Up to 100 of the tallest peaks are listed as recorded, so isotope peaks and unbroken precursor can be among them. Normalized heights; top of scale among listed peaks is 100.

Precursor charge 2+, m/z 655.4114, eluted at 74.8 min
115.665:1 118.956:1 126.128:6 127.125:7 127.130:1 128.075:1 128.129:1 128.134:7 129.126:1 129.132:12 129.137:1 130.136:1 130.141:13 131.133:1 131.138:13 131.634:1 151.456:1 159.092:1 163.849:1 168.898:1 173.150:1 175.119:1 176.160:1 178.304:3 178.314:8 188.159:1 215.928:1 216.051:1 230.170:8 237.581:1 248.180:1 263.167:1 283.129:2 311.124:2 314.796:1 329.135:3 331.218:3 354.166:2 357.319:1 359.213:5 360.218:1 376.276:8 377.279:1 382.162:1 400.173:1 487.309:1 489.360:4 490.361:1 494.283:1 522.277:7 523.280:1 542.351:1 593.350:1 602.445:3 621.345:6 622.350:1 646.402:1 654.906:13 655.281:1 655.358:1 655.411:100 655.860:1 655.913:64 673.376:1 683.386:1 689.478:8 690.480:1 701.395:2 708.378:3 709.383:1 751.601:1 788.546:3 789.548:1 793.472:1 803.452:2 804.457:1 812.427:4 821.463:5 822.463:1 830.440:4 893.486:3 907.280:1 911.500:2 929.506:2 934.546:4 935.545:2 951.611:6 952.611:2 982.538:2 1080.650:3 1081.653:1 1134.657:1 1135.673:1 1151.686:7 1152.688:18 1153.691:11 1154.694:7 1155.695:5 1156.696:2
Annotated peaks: y_1+ +K[+229.1629] = 376.276, y_2+ +L = 489.360, y_3+ +L = 602.445, y_4+ +S = 689.478, y_5+ +V = 788.546, y_6+ +Y = 951.611, b_1+ +[+229.1629]-E = 359.213, b_2+ +Y = 522.277, b_3+ +V = 621.345, b_4+ +S = 708.378, b_5+ +L = 821.463, b_6+ +L = 934.546, b_5-H2O+ = 803.452, a_1+ = 331.218, a_2+ = 494.283, a_3+ = 593.350, a_5+ = 793.472, parent-H2O++ = 646.402, parent++ = 655.411, whole tag = 230.170, tag reporter = 126.128, tag reporter = 127.125, tag reporter = 127.130, tag reporter = 128.129, tag reporter = 128.134, tag reporter = 129.126, tag reporter = 129.132, tag reporter = 129.137, tag reporter = 130.136, tag reporter = 130.141, tag reporter = 131.133, tag reporter = 131.138, b_1+ iso1 = 360.218, y_1+ iso1 = 377.279, y_2+ iso1 = 490.361, b_2+ iso1 = 523.280, b_3+ iso1 = 622.350, parent++ iso1 = 655.913, y_4+ iso1 = 690.480, b_4+ iso1 = 709.383, y_5+ iso1 = 789.548, b_5-H2O+ iso1 = 804.457, b_5+ iso1 = 822.463, b_6+ iso1 = 935.545, y_6+ iso1 = 952.611
Best hit: [+229.1629]-EYVSLLK[+229.1629], near certain, 99%
Mods: a TMT 6/10/11-plex tag on the N-terminus and a TMT 6/10/11-plex tag on K7; Molecular formula: C56[13C]8H106N10[15N]2O16; Monoisotopic mass: 1308.8059 Da; Share of listed intensity explained: 71%; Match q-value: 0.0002; Residues the ladder does not order: none

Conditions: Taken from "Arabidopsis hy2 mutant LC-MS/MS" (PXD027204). Species of origin: Arabidopsis thaliana. Sample details: strain: Col-4; material: seedlings; genotype: wild type; medium: half-strength Murashige and Skoog, 1% sucrose, agar; fraction: 5. Peptides were generated by digestion with trypsin. Precursors were fragmented using HCD; instrument: Orbitrap Fusion Lumos.